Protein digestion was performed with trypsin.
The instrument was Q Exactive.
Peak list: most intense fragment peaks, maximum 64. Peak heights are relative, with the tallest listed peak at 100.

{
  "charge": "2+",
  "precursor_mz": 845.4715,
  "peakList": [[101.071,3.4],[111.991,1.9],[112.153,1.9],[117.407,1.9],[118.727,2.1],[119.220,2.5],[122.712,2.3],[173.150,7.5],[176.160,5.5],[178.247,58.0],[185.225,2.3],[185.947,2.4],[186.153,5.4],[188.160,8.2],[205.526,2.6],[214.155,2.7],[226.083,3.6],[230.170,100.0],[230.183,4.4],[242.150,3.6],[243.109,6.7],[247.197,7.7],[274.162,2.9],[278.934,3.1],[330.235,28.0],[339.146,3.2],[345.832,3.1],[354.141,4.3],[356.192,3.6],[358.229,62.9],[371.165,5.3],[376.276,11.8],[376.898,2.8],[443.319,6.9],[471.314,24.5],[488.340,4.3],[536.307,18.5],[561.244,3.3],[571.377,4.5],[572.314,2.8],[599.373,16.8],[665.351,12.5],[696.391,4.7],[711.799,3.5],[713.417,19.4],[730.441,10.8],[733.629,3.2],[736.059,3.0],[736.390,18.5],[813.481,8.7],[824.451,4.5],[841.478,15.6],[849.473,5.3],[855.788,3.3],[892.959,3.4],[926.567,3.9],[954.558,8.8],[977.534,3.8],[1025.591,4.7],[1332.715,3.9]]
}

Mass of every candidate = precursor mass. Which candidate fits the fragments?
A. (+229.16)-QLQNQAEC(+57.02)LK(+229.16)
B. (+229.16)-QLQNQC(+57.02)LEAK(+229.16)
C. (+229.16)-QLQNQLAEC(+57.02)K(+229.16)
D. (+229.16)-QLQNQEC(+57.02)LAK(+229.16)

C

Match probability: 0.99
Marked peaks:
376.276 → y1
536.307 → y2
665.351 → y3
736.390 → y4
849.473 → y5
977.534 → y6
1332.715 → y9
358.229 → b1
471.314 → b2
599.373 → b3
713.417 → b4
841.478 → b5
954.558 → b6
1025.591 → b7
696.391 → b4-17
824.451 → b5-17
330.235 → a1
443.319 → a2
571.377 → a3
813.481 → a5
926.567 → a6
214.155 → int(LQ-28)
242.150 → int(LQ)
243.109 → int(QN)
356.192 → int(LQN)
101.071 → Q immonium
230.170 → cleaved tag